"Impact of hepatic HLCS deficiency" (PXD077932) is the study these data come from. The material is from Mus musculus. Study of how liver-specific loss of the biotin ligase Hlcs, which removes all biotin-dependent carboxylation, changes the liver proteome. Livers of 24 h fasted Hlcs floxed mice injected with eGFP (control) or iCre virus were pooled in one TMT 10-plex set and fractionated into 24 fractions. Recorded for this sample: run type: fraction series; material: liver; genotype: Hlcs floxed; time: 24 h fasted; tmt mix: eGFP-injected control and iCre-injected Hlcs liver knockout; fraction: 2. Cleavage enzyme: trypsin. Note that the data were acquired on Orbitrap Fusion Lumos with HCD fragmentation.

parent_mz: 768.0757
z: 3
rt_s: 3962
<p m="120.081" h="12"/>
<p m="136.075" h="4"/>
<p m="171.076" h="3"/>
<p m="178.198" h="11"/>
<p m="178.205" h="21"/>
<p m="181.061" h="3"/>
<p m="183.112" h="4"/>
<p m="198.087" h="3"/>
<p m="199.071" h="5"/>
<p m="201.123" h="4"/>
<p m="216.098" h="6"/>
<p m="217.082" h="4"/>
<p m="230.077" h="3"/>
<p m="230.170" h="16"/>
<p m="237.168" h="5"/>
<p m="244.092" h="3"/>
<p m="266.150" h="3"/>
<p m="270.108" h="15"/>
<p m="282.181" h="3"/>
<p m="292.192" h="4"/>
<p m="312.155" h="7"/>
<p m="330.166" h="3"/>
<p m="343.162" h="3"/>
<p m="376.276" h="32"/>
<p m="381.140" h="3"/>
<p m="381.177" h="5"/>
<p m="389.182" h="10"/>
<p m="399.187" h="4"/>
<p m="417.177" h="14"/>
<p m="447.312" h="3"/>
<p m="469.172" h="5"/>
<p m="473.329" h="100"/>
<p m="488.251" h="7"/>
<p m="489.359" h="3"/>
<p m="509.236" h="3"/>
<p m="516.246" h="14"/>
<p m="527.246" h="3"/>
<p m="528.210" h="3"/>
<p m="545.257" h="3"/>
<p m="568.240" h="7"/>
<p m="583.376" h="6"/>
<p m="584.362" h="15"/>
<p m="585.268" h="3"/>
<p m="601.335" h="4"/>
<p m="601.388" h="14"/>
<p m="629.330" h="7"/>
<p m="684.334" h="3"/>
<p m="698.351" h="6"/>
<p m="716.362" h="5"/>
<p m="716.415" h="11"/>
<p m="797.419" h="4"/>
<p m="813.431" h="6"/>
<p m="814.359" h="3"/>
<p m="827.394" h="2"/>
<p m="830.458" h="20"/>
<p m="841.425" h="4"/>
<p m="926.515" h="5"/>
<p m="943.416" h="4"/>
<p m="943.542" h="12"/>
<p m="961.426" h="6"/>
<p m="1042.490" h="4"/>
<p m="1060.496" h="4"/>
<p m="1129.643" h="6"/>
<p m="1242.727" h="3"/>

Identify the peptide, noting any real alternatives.
ESLSQPGDFVLSVLNDQPK[TMT6plex]
Reliability: 99%

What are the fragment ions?
473.329 y2
376.276 y1
830.458 y5
230.170 whole tag
584.362 y3-17
270.108 int PGD
516.246 int PGDFV
601.388 y3
417.177 int PGDF
943.542 y6
120.081 imm(F)
716.415 y4
312.155 b3-18
629.330 int PGDFVL
1129.643 y8
583.376 y3-18
813.431 y5-17
216.098 int SQ
961.426 b9
199.071 b2-18
926.515 y6-17
237.168 y2(2+)
201.123 int SL
217.082 b2
943.416 b9-18
399.187 b4-18
183.112 int SL-18
1060.496 b10
1042.490 b10-18
343.162 int LND
1242.727 y9
545.257 b5
814.359 b8
198.087 int SQ-18
230.077 int ND
330.166 b3
527.246 b5-18
244.092 int DQ

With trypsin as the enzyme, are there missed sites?
No.